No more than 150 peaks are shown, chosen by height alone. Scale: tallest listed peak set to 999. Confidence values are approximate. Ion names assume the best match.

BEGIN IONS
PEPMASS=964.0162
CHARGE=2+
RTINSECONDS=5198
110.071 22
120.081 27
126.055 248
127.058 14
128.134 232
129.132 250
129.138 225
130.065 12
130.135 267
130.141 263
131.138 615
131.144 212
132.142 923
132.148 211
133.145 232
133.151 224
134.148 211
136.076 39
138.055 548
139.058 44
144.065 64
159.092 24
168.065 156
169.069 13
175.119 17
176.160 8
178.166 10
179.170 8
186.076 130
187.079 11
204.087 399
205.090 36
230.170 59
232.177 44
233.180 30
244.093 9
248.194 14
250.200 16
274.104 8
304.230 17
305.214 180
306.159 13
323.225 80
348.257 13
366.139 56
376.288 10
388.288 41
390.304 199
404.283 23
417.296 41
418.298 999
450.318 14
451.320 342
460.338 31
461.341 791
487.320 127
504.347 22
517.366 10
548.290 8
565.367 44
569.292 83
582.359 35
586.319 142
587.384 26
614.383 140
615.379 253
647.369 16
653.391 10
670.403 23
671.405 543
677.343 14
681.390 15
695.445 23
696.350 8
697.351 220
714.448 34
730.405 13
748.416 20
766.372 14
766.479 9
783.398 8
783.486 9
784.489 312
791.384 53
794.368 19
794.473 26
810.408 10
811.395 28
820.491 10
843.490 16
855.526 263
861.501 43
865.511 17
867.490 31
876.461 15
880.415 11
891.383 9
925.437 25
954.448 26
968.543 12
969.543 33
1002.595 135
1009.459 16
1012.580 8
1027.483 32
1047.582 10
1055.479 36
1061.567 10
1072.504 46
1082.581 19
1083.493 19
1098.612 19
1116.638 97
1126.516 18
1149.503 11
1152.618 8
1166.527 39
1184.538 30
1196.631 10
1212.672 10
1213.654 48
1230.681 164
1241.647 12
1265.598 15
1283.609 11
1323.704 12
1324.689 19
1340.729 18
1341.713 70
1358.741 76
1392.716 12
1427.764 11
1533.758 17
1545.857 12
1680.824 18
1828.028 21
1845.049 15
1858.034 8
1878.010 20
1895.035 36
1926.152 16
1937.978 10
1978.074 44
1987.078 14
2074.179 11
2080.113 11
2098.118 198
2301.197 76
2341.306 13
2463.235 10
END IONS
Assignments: F immonium (120.081), tag reporter (128.134), tag reporter (129.132), tag reporter (129.138), tag reporter (130.135), tag reporter (130.141), tag reporter (131.138), tag reporter (131.144), tag reporter (132.142), tag reporter (132.148), tag reporter (133.145), tag reporter (133.151), tag reporter (134.148), Y immonium (136.076), whole tag (305.214), a1 (390.304), b1 (418.298), y1 (451.320), b2 (569.292), y2 (614.383), y3-H2O (653.391), y3 (671.405), b3 (697.351), y4-H2O (766.479), a4 (783.398), y4 (784.489), b4-NH3 (794.368), b4 (811.395), y5 (855.526), b5 (925.437), y6 (1002.595), b6-NH3 (1055.479), b6 (1072.504), y7 (1116.638), b7-NH3 (1126.516), y8-NH3 (1213.654), y8 (1230.681), y9-NH3 (1341.713), y9 (1358.741)
Leading candidate: [TMTpro]-LC[Trioxidation]QNNFALGYK[TMTpro], good
Chemical formula: C73[13C]14H137N17[15N]4O25S
Calculated monoisotopic mass: 1926.0166 Da
Error: +0.6 ppm
Explained intensity: 61%
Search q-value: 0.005
Protein match: Non-selective voltage-gated ion channel VDAC3 (Vdac3, Q9R1Z0)
Measured neutral mass: 1926.018 Da

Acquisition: This sample is of Rattus norvegicus origin. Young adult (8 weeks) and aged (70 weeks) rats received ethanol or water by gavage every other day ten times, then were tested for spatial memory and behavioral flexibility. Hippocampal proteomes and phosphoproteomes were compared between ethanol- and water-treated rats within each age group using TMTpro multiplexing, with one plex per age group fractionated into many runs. Sample details: material: hippocampus; time: aged (70 weeks old at start); tmt mix: ethanol gavage and water gavage rats; fraction: 11. Digestion enzyme: trypsin. Acquisition instrument: Q Exactive HF.